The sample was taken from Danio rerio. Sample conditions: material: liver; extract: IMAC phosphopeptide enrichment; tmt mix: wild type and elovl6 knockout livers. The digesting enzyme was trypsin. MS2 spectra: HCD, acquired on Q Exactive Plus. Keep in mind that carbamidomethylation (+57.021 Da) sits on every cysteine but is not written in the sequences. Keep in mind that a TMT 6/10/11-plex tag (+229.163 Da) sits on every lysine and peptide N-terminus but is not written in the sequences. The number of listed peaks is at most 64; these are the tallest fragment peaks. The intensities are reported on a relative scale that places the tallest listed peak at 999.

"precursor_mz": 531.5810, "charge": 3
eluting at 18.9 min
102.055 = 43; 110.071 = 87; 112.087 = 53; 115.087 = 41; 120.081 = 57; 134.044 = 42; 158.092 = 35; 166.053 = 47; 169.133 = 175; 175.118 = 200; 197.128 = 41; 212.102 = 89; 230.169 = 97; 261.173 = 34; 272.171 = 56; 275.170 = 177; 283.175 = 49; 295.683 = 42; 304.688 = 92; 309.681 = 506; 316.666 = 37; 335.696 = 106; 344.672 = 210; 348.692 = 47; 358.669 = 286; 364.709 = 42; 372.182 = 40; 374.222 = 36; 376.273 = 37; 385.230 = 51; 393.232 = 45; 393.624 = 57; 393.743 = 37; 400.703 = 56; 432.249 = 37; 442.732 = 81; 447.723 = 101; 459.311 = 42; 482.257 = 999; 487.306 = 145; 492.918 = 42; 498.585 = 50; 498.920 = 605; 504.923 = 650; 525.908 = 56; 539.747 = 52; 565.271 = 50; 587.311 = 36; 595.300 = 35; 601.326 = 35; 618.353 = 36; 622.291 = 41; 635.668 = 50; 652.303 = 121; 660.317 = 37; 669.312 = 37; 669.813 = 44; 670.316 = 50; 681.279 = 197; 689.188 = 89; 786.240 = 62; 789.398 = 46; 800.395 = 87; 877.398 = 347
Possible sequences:
1) YRS(ph)PVSQCMR, probability 99%
Explained intensity: 38%
Species: Danio rerio
Observed mass: 1591.721 Da
Stretches of unproven order: P4-V5, S6-M9
Peaks accounted for:
m/z 175.12: y1
m/z 681.28: y5
m/z 877.40: y7
m/z 393.23: b1
m/z 275.17: b2++
m/z 358.67: b3++
m/z 158.09: y1-NH3
m/z 618.35: b3-H3PO4
m/z 309.68: b3-H3PO4++
m/z 447.72: b5-H2O++
m/z 595.30: b8-H3PO4++
m/z 498.92: precursor-H3PO4+++
m/z 525.91: precursor-NH3+++
m/z 112.09: immonium R-NH3
m/z 230.17: cleaved tag